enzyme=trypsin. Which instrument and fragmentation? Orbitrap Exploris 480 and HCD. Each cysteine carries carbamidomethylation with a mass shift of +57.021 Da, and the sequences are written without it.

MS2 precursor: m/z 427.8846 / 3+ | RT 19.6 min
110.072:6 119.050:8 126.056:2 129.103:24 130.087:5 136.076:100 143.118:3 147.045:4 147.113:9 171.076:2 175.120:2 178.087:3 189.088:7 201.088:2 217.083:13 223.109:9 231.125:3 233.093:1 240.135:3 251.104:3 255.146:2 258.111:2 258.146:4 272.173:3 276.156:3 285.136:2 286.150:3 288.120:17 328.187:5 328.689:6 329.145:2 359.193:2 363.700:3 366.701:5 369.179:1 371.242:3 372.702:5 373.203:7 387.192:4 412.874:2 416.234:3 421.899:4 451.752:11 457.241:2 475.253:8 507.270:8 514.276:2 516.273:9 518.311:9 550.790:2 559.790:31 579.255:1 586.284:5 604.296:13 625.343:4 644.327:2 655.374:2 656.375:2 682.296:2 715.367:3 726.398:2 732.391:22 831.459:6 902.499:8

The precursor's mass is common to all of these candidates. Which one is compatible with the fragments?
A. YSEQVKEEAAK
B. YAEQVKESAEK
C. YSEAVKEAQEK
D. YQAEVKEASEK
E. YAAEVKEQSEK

Candidate C.

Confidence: 99%
Ions assigned: {"y1": 147.11, "y2": 276.16, "y4": 475.25, "y5": 604.30, "y6": 732.39, "y6^2": 366.70, "y7": 831.46, "y7^2": 416.23, "y8": 902.50, "y8^2": 451.75, "y9^2": 516.27, "y10^2": 559.79, "b2": 251.10, "y1-H2O": 129.10, "y1-NH3": 130.09, "y2-H2O": 258.15, "y3-NH3": 387.19, "y4-H2O": 457.24, "y5-H2O": 586.28, "y6-NH3": 715.37, "y9-H2O^2": 507.27, "y10-H2O^2": 550.79, "b2-H2O": 233.09, "a2": 223.11, "internal SE-CO": 189.09, "internal EA": 201.09, "internal SE": 217.08, "internal QE": 258.11, "internal SEA": 288.12, "internal EAQ": 329.15, "imm(Y)": 136.08}
Probable co-eluting peptide: REPNKHFVPR (3+, m/z 427.24): y1 175.12, y2 272.17, b2 286.15, y3 371.24, y4 518.31, b5 625.34, y5 655.37